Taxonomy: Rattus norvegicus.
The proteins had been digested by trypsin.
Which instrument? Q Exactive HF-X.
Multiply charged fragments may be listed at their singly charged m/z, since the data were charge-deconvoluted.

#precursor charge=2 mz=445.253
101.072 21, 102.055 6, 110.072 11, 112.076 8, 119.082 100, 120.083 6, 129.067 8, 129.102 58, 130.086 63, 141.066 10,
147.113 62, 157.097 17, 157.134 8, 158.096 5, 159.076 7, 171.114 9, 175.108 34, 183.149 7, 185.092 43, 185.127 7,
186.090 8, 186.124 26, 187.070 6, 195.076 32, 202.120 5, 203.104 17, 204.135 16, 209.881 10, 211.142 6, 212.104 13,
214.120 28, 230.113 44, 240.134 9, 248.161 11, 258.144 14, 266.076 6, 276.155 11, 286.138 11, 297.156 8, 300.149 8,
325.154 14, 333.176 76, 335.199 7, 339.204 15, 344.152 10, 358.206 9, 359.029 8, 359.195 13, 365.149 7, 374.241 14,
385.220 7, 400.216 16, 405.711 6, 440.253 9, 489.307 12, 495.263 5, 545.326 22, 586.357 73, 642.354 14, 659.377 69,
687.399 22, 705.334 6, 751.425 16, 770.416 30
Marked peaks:
147.113: y1
248.161: y2
489.307: y4
586.357: y5
687.399: y6
203.104: b2
642.354: b6
129.102: y1-18
130.086: y1-17
358.206: y3-18
359.195: y3-17
335.199: y6-18(2+)
185.092: b2-18
286.138: b3-18
175.108: a2
276.155: a3
339.204: int(PLQ)
440.253: int(TPLQ)
101.072: imm. Q
Interpretation: TTTPLQTK
Est. probability: 0.98
Modified residues: none; Monoisotopic mass: 888.4916 Da; Matched intensity: 40%; Bond coverage: 5 of 7; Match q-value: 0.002; Taxon: Rattus norvegicus; Order not shown by the fragments: L5-Q6